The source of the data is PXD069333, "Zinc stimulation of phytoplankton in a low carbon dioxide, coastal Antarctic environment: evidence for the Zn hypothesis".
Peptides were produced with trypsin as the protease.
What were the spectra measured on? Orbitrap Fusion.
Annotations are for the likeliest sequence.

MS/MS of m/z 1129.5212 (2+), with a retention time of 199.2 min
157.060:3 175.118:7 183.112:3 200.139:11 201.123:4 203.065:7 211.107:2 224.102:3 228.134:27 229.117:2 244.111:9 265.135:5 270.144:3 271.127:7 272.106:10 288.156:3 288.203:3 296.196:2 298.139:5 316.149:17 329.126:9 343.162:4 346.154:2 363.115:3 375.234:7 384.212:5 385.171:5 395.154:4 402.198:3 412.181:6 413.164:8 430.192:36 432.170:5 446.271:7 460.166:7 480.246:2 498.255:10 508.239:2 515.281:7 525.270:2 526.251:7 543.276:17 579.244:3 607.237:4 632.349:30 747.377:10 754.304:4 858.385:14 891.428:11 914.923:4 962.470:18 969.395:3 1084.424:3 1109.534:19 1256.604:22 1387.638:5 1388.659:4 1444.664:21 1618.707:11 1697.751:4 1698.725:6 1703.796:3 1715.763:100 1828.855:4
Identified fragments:
175.118,y1 +R
288.203,y2 +L
375.234,y3 +S
446.271,y4 +A
891.428,y7 +QDW(ox)
962.470,y8 +A
1109.534,y9 +F
1256.604,y10 +F
1387.638,y11 +M
1444.664,y12 +G
1618.707,y13 +C(pam)
1715.763,y14 +P
858.385,y14²⁺
1828.855,y15 +L
914.923,y15²⁺
203.065,b2 +SD
316.149,b3 +I
430.192,b4 +N
543.276,b5 +L
1697.751,y14-H2O
1698.725,y14-NH3
298.139,b3-H2O
412.181,b4-H2O
413.164,b4-NH3
525.270,b5-H2O
526.251,b5-NH3
288.156,a3
402.198,a4
515.281,a5
183.112,internal SL-H2O
200.139,internal IN-CO
201.123,internal SL
228.134,internal IN
229.117,internal DI
244.111,internal PC(pam)-CO
272.106,internal PC(pam)
329.126,internal PC(pam)G
343.162,internal DIN
363.115,internal C(pam)GM
460.166,internal PC(pam)GM
607.237,internal PC(pam)GMF
754.304,internal PC(pam)GMFF
First choice: SDINLPC(pam)GMFFAQDW(ox)ASLR
Conf.: high
Mods: propionamide on C7 and oxidation on W15
Precursor error: -0.8 ppm
Explained intensity: 80%
Bonds covered: 15 of 18